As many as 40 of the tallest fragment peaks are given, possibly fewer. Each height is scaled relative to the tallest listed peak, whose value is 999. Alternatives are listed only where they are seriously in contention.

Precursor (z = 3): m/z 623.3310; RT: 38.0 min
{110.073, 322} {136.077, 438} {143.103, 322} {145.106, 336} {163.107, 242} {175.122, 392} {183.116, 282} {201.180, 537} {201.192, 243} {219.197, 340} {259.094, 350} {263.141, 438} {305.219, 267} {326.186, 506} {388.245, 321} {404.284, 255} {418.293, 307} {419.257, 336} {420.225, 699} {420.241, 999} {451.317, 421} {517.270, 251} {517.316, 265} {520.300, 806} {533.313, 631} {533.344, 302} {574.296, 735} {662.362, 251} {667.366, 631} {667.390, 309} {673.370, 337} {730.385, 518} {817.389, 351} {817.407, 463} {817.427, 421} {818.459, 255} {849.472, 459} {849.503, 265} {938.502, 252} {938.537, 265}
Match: (itraq8)-TNFLSALSGVGSSPAR
Chance of being right: 99%
Molecular formula: C74[13C]7H134N23[15N]O26
Precursor error: -21.1 ppm
Intensity explained: 33%
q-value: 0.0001
Source protein: Pectin acetylesterase (Ahy_B10g100318, A0A444WW48)
Residues: 312-327
Peaks accounted for:
b2 520.300
y6 574.296
b3 667.366
y8 730.385
y3-NH3 326.186
y9 817.407
b5-H2O 849.472
y1 175.122
y7 673.370
b6 938.537
y5 517.270

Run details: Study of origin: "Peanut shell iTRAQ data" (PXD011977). Species sampled: Arachis hypogaea. Conditions of this sample: run type: fraction series; material: shell; extract: high-pH reversed-phase peptide fraction; itraq channels: mixed treatment conditions. The enzyme used for digestion was trypsin. Source instrument: TripleTOF 5600.